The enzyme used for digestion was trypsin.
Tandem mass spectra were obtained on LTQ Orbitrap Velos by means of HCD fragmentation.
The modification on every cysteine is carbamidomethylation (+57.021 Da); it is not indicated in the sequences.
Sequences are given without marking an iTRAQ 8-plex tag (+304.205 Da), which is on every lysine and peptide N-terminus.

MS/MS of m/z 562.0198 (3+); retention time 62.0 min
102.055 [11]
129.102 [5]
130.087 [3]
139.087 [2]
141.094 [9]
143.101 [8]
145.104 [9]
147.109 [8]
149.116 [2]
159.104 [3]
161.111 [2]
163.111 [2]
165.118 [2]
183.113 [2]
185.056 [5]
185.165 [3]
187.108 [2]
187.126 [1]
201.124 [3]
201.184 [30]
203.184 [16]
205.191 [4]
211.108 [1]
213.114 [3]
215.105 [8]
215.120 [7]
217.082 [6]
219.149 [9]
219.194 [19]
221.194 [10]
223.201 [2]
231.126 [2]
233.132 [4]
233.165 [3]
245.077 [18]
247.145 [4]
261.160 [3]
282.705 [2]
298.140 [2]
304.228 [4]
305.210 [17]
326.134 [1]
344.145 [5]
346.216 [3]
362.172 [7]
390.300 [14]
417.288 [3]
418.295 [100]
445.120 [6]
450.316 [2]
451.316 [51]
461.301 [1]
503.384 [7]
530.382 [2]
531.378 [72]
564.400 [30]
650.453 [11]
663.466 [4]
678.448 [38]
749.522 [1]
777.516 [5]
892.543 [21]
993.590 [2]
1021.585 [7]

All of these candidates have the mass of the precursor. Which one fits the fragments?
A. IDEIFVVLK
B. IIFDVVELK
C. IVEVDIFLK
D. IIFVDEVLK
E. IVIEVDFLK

D: IIFVDEVLK. In terms of matched b and y ions, the counts are 6 for A, 7 for B, 4 for C, 10 for D and 4 for E.

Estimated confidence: 99%
Ion assignments: b1 (418.30), b2 (531.38), y1 (451.32), b3 (678.45), y2 (564.40), b5 (892.54), internal DE (245.08), intact tag (305.21), a1 (390.30), imm(E) (102.06), a3 (650.45), internal FV-CO (219.15), internal VD (215.11), internal FVD (362.17), b6 (1021.59), a2 (503.38), internal DE-CO (217.08), b4 (777.52), internal VDE (344.15), internal FV (247.15), y3 (663.47), internal IF-CO (233.17), internal IF (261.16), y2++ (282.71), a6 (993.59), internal VD-CO (187.11), internal VDE-H2O (326.13), a4 (749.52)